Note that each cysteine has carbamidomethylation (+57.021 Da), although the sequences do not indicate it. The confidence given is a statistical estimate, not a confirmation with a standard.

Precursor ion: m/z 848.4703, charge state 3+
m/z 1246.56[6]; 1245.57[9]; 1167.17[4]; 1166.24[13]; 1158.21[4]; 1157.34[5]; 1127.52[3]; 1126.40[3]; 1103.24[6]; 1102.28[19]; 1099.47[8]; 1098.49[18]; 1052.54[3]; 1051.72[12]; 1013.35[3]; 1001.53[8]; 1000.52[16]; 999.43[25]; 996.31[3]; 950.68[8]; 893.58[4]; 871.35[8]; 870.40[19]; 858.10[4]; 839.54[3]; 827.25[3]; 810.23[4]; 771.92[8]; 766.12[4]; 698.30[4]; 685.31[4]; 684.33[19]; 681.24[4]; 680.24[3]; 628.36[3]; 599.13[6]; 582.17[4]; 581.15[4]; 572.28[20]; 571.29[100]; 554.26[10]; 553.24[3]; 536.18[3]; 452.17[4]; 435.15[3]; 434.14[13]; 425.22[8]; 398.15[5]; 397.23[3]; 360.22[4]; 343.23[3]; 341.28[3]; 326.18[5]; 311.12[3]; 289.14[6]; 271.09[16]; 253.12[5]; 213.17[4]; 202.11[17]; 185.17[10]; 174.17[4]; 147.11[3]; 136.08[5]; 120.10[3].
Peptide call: VIQTTTNAAELRDFNLQGAVLLR
Reliability: confident, 99%
Formula: C111H187N33O35
Calculated monoisotopic mass: 2542.3867 Da
Precursor mass error: +0.9 ppm
Protein match: Integrator complex subunit 2 (IntS2, Q9VX31)
Location: 317-339
Neutral mass: 2542.389 Da
Stretches of unproven order: V1-I2, A9-R12, D13-Q17, A19-R23
Assigned peaks: immonium F 120.10 | a2 185.17 | b2 213.17 | y2-NH3 271.09 | b3 341.28 | b4-NH3 425.22 | y5-NH3 554.26 | y5 571.29 | y5 iso1 572.28 | y6 628.36 | b14-H2O++ or y21-H2O+++ 771.92 | y15++ 858.10 | y16++ 893.58 | y17++ 950.68 | y19++ 1051.72 | y20++ 1102.28 | y21++ 1166.24 | y11 1245.57 | y11 iso1 1246.56

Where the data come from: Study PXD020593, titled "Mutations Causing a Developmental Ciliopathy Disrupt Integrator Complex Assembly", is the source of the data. The study's record names Drosophila melanogaster and Homo sapiens. Protease used: trypsin. Acquisition instrument: Orbitrap Fusion. Expect fragment mass errors of up to 0.5 m/z.